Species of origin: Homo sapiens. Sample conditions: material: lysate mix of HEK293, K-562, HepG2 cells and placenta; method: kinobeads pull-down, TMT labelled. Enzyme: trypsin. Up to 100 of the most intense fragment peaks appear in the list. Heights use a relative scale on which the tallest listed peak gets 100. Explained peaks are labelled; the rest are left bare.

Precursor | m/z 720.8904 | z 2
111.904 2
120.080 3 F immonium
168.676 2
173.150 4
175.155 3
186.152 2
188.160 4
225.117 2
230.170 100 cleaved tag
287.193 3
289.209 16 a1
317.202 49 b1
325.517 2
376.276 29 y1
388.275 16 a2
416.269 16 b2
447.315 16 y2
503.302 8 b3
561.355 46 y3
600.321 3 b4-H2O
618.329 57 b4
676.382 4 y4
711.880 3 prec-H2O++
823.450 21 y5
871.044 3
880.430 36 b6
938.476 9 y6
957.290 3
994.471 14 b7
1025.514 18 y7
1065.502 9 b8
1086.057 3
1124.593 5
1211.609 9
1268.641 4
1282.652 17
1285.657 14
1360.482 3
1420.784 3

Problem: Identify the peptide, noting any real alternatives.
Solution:
1. [TMT6plex]-SVSDFDNAK[TMT6plex] (confidence 99%)

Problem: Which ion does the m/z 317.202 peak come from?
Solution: The ion b1 accounts for m/z 317.202: the first residue (S), charge 1+.